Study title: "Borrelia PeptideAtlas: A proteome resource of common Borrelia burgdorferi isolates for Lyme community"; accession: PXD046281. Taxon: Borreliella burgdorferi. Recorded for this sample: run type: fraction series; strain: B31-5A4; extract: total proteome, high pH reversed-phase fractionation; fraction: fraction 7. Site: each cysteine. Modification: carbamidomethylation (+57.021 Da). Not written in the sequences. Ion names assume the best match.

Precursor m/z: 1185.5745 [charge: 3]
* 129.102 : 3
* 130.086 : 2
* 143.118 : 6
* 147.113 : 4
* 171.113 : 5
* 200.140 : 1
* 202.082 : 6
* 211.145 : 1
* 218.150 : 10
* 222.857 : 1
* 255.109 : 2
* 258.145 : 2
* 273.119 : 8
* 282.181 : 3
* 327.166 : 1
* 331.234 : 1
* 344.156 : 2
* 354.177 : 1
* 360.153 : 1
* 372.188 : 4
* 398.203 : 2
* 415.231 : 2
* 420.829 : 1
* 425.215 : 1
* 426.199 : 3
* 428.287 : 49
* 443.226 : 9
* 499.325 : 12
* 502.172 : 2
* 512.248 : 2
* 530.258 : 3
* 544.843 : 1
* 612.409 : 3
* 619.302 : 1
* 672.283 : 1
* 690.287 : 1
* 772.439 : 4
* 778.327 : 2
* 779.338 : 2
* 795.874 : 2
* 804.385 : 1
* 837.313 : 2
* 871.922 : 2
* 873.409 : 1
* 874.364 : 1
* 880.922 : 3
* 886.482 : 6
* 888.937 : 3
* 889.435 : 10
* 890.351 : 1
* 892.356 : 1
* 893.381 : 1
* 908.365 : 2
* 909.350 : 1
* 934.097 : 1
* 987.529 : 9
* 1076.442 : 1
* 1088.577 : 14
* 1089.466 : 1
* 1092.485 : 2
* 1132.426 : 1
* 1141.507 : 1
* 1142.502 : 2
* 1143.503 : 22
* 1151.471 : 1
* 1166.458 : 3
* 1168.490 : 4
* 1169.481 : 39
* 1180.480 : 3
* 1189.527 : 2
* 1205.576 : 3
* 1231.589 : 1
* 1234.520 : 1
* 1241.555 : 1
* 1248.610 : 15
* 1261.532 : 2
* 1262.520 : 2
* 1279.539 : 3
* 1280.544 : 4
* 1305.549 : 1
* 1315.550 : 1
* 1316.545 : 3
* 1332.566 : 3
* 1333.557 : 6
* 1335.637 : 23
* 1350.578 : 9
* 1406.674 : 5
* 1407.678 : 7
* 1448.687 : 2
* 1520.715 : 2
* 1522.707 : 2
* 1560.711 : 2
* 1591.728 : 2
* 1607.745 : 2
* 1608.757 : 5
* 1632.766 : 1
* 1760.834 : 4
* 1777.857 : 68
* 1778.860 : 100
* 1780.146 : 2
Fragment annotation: nothing assigned
Sequences that fit: unassigned
Neutral mass: 3553.702 Da